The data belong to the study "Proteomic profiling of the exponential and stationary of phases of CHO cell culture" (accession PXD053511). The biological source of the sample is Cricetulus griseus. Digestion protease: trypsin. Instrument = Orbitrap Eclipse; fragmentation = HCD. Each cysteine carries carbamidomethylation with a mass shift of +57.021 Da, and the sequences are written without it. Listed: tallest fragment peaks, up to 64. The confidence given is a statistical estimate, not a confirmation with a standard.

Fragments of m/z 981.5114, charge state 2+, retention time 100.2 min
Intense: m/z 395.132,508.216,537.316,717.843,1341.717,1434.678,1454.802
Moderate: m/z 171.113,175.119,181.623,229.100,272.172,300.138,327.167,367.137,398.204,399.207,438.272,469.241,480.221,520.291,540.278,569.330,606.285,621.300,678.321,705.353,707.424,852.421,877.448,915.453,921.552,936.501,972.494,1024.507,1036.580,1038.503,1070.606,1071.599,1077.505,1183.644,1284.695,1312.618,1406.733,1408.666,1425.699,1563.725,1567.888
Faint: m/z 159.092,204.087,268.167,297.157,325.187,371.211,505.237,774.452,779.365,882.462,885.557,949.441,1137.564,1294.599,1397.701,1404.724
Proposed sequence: [+27.9949]-DNHLLGTFDLTGIPPAPR
Confidence in the match: 0.85
Modified residues: formylation on the N-terminus | Theoretical neutral mass: 1961.0007 Da | Precursor mass error: +3.9 ppm | Bonds covered: 12 of 17 | Measured neutral mass: 1961.008 Da | Residues the ladder does not order: D1-H3, L10-T11, P14-A16
Peak identities:
  171.113 int LG
  175.119 y1+
  268.167 int GIP
  272.172 y2+
  367.137 a3+
  395.132 b3+
  480.221 a4+
  508.216 b4+
  520.291 y5-NH3+
  537.316 y5+
  621.300 b5+
  678.321 b6+
  707.424 y7+
  779.365 b7+
  921.552 y9+
  972.494 precursor-H2O++
  1036.580 y10+
  1183.644 y11+
  1284.695 y12+
  1294.599 b12-H2O+
  1312.618 b12+
  1341.717 y13+
  1397.701 a13+
  1408.666 b13-NH3+
  1425.699 b13+
  1454.802 y14+
  1567.888 y15+